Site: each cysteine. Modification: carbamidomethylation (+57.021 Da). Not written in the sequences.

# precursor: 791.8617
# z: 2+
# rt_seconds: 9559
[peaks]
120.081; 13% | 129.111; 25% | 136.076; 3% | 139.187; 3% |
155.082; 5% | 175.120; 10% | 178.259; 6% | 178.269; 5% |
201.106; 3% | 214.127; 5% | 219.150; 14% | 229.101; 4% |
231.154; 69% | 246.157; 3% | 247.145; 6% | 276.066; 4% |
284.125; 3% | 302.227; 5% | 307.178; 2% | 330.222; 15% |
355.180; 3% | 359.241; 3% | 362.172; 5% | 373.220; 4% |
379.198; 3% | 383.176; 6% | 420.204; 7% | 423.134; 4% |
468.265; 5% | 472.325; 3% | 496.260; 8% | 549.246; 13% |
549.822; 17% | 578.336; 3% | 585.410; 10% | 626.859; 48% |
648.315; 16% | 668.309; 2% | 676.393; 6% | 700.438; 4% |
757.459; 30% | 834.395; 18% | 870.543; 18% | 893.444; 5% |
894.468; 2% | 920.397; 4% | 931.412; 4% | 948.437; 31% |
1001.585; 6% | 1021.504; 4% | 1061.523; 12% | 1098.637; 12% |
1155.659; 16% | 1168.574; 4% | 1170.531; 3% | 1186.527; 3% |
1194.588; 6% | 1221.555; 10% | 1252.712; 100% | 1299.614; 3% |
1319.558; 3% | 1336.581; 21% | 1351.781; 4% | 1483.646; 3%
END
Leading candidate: VFDCLNWVENMR (99%)
Mods: only the fixed ones | Error: +1.3 ppm | Explained intensity: 27% | Bonds covered: 10 of 11 | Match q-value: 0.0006 | Source protein: Pyruvate carboxylase (pyc, Q2K340) | Protein positions: 653-664 | Stretches of unproven order: N10-M11
Matched peaks: F immonium at 120.08, y1 at 175.12, a2 at 219.15, b2 at 247.15, b3 at 362.17, y3 at 420.20, int FDC at 423.13, y4 at 549.25, y5 at 648.32, y6 at 834.40, y7-NH3 at 931.41, y7 at 948.44, y8 at 1061.52, y9 at 1221.56, y10-NH3 at 1319.56, y10 at 1336.58, y11 at 1483.65

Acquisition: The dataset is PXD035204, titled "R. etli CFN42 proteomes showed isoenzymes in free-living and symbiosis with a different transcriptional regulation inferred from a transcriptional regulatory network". The biological material was derived from Rhizobium etli CFN 42. Recorded for this sample: strain: CFN42; material: free-living cells; setting: free-living culture; time: 6 h growth; medium: minimal medium with ammonium chloride and succinate. Protein digestion was performed with trypsin. Spectra from LTQ, fragmentation method HCD.